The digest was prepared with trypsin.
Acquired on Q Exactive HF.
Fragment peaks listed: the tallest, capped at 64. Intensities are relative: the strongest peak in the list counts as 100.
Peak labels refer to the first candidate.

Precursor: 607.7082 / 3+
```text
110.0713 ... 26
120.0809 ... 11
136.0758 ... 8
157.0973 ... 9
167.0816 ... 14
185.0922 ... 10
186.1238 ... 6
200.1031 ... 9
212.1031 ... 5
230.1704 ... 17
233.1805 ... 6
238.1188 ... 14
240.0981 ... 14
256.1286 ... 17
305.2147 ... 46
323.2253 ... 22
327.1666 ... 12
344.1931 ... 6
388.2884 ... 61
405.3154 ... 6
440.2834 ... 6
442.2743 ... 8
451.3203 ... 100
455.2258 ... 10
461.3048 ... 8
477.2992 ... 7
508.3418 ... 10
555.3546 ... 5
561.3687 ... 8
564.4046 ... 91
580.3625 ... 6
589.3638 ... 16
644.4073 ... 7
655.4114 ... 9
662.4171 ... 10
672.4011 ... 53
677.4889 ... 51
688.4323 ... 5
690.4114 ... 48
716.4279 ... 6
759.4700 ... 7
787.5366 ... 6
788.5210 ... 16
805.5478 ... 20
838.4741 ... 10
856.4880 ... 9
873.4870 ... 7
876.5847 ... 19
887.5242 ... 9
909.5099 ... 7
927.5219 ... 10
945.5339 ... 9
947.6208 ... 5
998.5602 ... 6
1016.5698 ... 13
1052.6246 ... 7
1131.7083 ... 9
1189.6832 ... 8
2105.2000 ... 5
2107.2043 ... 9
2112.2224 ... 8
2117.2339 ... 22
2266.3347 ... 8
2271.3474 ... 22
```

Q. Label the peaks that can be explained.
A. 451.3203 y1, 564.4046 y2, 677.4889 y3, 805.5478 y4, 876.5847 y5, 947.6208 y6, 1131.7083 y8, 690.4114 b3, 945.5339 b6, 1016.5698 b7, 787.5366 y4-H2O, 788.5210 y4-NH3, 240.0981 b2-H2O, 672.4011 b3-H2O, 856.4880 b5-H2O, 927.5219 b6-H2O, 998.5602 b7-H2O, 662.4171 a3, 157.0973 int. PS-CO, 167.0816 int. PS-H2O, 185.0922 int. PS, 200.1031 int. AQ, 238.1188 int. PSA-H2O, 256.1286 int. PSA, 327.1666 int. PSAA, 455.2258 int. PSAAQ, 561.3687 int. QK[TMTpro], 688.4323 int. K[TMTpro]PSA, 305.2147 tag ion

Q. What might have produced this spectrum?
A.
* EQK[TMTpro]PSAAQLLK[TMTpro], 99%

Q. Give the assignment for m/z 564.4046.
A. What appears at m/z 564.4046 is y2, namely the last 2 residues (LK), charge 1+.

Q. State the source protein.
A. Cysteine--tRNA ligase, cytoplasmic (Cars1, A6HYC6), residues 200 to 210 (other genes whose proteins hold it: 2).

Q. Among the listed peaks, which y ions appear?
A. y1, y2, y3, y4, y5, y6 and y8.